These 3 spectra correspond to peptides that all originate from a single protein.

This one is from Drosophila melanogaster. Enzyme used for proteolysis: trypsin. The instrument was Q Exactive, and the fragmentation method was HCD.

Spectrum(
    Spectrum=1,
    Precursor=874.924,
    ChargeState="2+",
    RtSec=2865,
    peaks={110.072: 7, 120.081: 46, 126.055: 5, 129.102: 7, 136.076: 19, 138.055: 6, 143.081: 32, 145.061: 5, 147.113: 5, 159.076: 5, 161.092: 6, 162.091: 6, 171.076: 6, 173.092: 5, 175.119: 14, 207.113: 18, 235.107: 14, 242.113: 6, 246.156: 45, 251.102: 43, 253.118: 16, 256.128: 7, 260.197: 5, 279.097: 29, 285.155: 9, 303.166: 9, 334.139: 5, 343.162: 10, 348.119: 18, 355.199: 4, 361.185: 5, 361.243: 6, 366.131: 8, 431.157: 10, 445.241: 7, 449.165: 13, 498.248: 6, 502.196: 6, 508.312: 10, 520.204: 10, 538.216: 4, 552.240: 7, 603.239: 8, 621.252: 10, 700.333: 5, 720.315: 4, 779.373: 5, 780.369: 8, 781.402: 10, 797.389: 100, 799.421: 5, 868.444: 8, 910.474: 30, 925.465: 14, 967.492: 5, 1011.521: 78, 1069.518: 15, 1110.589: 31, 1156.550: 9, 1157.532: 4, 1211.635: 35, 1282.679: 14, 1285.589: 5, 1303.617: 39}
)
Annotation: 110.07 is Imm-H, 136.08 is Imm-Y, 173.09 is int TA, 175.12 is y1, 246.16 is y2, 251.10 is a2, 279.10 is b2, 348.12 is b3-H2O, 361.19 is y3, 366.13 is b3, 449.17 is b4-H2O, 520.20 is b5-H2O, 538.22 is b5, 552.24 is int PTTHD, 621.25 is b6-H2O, 700.33 is y6, 720.32 is b7-H2O, 779.37 is y7-H2O, 780.37 is y7-NH3, 797.39 is y7, 910.47 is y8, 1011.52 is y9, 1110.59 is y10, 1211.64 is y11, 1282.68 is y12
Leading candidate: DYSTATVTLPTTHDAR (firm)

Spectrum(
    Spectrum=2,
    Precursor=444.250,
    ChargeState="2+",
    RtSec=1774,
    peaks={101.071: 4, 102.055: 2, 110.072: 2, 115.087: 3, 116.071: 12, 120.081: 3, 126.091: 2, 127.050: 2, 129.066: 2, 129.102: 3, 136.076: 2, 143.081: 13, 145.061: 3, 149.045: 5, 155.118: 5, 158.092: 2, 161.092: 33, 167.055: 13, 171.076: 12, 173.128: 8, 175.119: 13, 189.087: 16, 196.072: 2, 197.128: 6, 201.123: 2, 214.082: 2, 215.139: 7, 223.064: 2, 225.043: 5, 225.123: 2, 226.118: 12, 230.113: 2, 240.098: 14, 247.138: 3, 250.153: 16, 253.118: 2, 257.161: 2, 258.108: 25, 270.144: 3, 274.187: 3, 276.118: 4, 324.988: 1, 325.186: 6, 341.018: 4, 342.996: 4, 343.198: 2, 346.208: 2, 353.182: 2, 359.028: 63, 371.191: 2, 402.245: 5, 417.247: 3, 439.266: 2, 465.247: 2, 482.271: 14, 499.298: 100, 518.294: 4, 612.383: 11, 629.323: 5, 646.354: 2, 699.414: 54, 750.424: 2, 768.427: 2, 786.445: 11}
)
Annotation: 101.07 is Imm-Q, 158.09 is y1-NH3, 161.09 is a2, 171.08 is b2-H2O, 173.13 is int SL-CO, 175.12 is y1, 189.09 is b2, 201.12 is int SL, 226.12 is int PQ, 250.15 is y4++, 257.16 is y2-NH3, 258.11 is b3-H2O, 274.19 is y2, 276.12 is b3, 325.19 is int PQV, 371.19 is b4-H2O, 402.25 is y3, 482.27 is y4-NH3, 499.30 is y4, 612.38 is y5, 699.41 is y6, 786.45 is y7
Leading candidate: TSSLPQVR (firm)

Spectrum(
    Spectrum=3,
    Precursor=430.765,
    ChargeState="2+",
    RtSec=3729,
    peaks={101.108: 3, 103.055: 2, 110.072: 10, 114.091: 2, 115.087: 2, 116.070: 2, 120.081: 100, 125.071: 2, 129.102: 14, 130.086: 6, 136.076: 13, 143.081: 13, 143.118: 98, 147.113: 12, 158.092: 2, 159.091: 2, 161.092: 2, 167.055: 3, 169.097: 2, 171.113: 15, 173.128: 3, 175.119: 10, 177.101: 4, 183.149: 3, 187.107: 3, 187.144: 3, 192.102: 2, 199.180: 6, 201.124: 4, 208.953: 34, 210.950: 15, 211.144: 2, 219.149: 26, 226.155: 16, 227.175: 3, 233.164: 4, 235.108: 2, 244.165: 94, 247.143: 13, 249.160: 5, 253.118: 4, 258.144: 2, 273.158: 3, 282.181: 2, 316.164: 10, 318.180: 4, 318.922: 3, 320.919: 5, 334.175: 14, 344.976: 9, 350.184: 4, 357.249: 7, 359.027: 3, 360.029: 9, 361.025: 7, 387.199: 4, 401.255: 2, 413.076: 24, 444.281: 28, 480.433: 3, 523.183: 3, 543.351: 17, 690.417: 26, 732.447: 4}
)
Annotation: 101.11 is Imm-K, 120.08 is Imm-F, 129.10 is y1-H2O, 130.09 is y1-NH3, 143.12 is a2, 147.11 is y1, 169.10 is int VS-H2O, 171.11 is b2, 173.13 is int SL-CO, 183.15 is int LP-CO, 187.11 is int VS, 201.12 is int SL, 211.14 is int LP, 219.15 is int FV-CO, 226.16 is y2-H2O, 244.17 is y2, 247.14 is int FV, 316.16 is int FVS-H2O, 318.18 is b3, 334.18 is int FVS, 357.25 is y3, 444.28 is y4, 543.35 is y5, 690.42 is y6
Leading candidate: GLFVSLPK (firm)

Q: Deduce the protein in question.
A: GH03795p (Dmel\CG18178, Q9VT38).

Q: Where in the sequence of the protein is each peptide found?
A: GLFVSLPK (169-176), TSSLPQVR (228-235), DYSTATVTLPTTHDAR (256-271).

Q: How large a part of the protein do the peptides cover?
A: Together they cover 32 out of 374 residues (9%).